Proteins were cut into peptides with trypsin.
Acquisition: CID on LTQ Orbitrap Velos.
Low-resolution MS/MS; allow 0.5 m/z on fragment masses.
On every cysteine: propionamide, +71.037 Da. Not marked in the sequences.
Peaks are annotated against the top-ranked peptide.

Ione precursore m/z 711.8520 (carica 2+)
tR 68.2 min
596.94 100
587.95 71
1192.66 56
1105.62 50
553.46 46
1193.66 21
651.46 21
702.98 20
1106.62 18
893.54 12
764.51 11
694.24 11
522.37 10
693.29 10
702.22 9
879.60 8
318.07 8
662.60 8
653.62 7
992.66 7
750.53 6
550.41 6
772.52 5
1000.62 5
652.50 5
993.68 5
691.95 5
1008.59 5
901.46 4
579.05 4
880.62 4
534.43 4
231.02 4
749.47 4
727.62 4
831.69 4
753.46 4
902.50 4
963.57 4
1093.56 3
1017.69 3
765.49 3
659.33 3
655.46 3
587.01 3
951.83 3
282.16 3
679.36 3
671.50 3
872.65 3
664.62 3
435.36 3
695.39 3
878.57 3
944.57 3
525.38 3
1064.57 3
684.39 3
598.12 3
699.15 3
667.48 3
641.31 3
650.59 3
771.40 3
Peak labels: {"596.94": "y10++", "587.95": "y10-H2O++", "1192.66": "y10", "1105.62": "y9", "553.46": "y9++", "1193.66": "y10 13C", "651.46": "y5", "702.98": "precursor-H2O++", "1106.62": "y9 13C", "893.54": "y7", "764.51": "y6", "522.37": "y4", "318.07": "b3", "772.52": "b7", "652.50": "y5 13C", "1008.59": "y8", "901.46": "b8", "765.49": "y6 13C", "659.33": "b6", "435.36": "y3", "641.31": "b6-H2O"}
Sequences that fit:
  VMSPDELESFLR | 0.99
Mods: none | Formula: C62H99N15O21S | Calculated mass: 1421.6861 Da | Bond coverage: 8 of 11 | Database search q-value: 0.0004 | Precursor neutral mass: 1421.689 Da